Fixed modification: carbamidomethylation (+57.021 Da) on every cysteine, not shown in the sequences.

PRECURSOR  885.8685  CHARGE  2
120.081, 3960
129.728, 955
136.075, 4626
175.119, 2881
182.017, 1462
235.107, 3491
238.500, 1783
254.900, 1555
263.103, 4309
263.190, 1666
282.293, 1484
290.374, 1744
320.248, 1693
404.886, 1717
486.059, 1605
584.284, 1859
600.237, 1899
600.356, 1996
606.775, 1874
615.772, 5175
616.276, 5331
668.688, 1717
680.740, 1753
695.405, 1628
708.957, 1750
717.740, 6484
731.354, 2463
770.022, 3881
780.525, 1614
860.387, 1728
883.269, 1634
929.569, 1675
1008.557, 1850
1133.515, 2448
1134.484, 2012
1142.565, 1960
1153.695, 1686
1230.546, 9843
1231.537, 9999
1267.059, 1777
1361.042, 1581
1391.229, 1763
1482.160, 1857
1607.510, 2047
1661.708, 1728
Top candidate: FDYDPGTDEFFFDR [90%]
Modifications: none
Molecular formula: C83H103N17O27
Intensity explained: 38%
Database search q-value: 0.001
Protein: Voltage-gated potassium channel KCNC3 (Kcnc3, Q63959)
Observed mass: 1769.722 Da
Matched peaks:
mz,ion
175.12,y1
584.28,y4
731.35,y5
1230.55,y10
615.77,y10²⁺
263.10,b2
606.78,y10-H2O²⁺
235.11,a2
120.08,Imm-F
136.08,Imm-Y
616.28,y10²⁺ 13C

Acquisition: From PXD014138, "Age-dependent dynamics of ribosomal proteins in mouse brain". The sample comes from Mus musculus. The study examines how ribosomal protein composition changes with age in mouse brain tissues (cerebellum, hippocampus, cortex) compared with liver. Monosomes and polysomes were isolated at juvenile, young adult and mature adult ages and their proteins quantified by LC-MS/MS. Only one run is present, which appears to be a spectral library acquisition. Conditions of this sample: strain: CD-1 IGS. Digest: trypsin. The measurements were made on Orbitrap Fusion.